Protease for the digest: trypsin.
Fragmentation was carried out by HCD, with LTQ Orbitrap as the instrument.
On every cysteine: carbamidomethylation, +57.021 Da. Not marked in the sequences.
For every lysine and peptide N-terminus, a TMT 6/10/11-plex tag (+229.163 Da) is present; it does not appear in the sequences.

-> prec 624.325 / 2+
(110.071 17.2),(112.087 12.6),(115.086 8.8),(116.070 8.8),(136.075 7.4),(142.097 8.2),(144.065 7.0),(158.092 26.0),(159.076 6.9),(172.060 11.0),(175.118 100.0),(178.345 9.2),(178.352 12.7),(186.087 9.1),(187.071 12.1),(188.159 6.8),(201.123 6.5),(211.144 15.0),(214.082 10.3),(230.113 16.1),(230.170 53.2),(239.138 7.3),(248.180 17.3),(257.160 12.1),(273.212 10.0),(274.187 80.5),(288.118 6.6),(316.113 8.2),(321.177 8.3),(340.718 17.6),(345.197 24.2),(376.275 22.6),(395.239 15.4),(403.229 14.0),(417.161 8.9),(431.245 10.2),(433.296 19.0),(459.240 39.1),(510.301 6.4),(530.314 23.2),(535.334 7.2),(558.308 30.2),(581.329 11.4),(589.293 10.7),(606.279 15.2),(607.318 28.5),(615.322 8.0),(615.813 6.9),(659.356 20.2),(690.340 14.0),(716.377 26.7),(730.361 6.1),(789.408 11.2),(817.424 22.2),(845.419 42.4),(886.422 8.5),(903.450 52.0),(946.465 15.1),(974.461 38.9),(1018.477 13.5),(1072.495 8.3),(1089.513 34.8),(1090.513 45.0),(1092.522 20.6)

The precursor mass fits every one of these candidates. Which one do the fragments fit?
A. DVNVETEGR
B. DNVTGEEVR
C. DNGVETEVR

Option B.

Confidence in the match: very strong
Marked peaks: Imm-R-NH3 = 112.087 | y1-NH3 = 158.092 | TG internal = 159.076 | y1 = 175.118 | GE internal = 187.071 | VT internal = 201.123 | tag ion = 230.170 | y2-NH3 = 257.160 | y2 = 274.187 | TGE internal = 288.118 | GEE internal = 316.113 | b1 = 345.197 | y3 = 403.229 | TGEE internal = 417.161 | a2 = 431.245 | b2 = 459.240 | a3 = 530.314 | b3 = 558.308 | y5 = 589.293 | p-H2O++ = 615.322 | p-NH3++ = 615.813 | b4 = 659.356 | y6 = 690.340 | b5 = 716.377 | y7 = 789.408 | a6 = 817.424 | b6 = 845.419 | y8-NH3 = 886.422 | y8 = 903.450 | a7 = 946.465 | b7 = 974.461